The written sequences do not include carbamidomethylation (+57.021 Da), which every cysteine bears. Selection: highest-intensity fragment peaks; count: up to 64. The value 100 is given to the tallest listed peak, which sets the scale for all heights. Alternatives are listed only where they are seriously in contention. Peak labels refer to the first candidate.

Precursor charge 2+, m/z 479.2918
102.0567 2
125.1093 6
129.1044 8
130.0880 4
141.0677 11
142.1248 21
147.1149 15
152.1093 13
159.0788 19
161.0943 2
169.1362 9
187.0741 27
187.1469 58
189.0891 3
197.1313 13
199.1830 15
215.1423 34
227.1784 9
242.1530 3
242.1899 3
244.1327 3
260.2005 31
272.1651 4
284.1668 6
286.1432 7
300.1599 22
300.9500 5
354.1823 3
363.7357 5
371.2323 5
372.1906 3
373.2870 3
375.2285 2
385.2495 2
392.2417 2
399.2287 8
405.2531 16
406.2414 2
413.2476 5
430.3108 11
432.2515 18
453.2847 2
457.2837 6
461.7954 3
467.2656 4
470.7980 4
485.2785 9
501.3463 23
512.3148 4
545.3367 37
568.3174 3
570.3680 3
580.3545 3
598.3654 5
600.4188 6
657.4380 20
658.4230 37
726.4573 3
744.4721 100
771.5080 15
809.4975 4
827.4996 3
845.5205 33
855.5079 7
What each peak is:
y1	147.1149
y2	260.2005
y3	375.2285
y4	432.2515
y5	545.3367
y6	658.4230
y7	771.5080
b2	187.0741
b3	300.1599
b4	413.2476
y1-H2O	129.1044
y1-NH3	130.0880
y2-H2O	242.1899
a2	159.0788
a3	272.1651
a4	385.2495
internal IGD	286.1432
internal IIGD	399.2287
imm E	102.0567
Top candidate: GEIIIGDIK (confidence 0.99)
Mods: none; Elemental formula: C43H76N10O14; Intensity explained: 34%; Bonds covered: 7 of 8; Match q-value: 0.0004; From protein: tRNA uridine 5-carboxymethylaminomethyl modification enzyme MnmG (trmF, A0A1D2KGJ1); Protein positions: 163-171; Taxon: Brochothrix thermosphacta; Measured neutral mass: 956.569 Da
Looks chimeric with: LTSGVAGLLK/2 at m/z 479.81, with b2 215.1423, y3 373.2870, y4 430.3108, y5 501.3463, y6 600.4188, y7 657.4380, y8 744.4721, y9 845.5205

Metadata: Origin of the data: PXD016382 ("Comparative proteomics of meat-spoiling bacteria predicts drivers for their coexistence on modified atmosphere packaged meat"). The sample: material: bacterial cells; medium: meat simulation medium; time: exponential growth phase. The protein sample was treated with trypsin for digestion. The instrument in this experiment was Q Exactive HF-X; ions were fragmented by HCD.